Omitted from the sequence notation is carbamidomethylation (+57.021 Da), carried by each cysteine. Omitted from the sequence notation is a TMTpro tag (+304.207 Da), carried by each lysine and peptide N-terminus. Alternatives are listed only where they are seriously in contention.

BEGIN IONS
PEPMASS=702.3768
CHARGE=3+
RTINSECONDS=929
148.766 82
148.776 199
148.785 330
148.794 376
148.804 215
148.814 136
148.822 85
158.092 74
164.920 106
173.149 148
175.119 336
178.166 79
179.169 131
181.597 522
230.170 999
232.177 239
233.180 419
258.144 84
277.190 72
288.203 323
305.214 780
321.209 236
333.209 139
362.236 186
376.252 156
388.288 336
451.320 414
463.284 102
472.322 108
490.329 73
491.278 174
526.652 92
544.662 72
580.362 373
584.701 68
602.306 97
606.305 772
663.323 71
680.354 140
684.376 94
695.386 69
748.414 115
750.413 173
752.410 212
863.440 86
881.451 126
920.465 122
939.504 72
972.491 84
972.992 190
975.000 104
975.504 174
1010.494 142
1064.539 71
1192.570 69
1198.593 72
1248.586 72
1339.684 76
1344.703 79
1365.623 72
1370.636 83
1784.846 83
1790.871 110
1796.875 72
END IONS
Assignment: GEDGKEEGDEK
Chance of being right: 0.99
Mods: only the fixed ones | Molecular formula: C70[13C]21H148N16[15N]6O33 | Precursor error: -1.0 ppm | Explained intensity: 32% | Cleavages seen: 10 of 10 | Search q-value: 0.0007 | Taxon: Mus musculus | Precursor neutral mass: 2104.109 Da
Matched peaks:
* 305.214 = cleaved tag
* 606.305 = b3
* 451.320 = y1
* 580.362 = y2
* 752.410 = y4
* 362.236 = b1
* 491.278 = b2
* 750.413 = y8++
* 1010.494 = y6
* 881.451 = y5
* 748.414 = internal-GKEE
* 463.284 = a2
* 863.440 = y5-H2O
* 663.323 = b4
* 695.386 = y3

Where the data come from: Species sampled: Mus musculus. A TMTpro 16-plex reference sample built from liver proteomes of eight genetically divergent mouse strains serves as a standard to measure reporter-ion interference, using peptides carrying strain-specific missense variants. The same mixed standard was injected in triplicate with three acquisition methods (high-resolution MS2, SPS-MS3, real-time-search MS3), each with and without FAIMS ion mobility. Experimental condition: material: liver; mixed channels: liver from 8 mouse strains (129S1/SvImJ, A/J, C57BL/6J, CAST/EiJ, NOD/ShiLtJ, NZO/HlLtJ, PWK/PhJ, WSB/EiJ). Digestion enzyme: trypsin. Measured on Orbitrap Eclipse (HCD).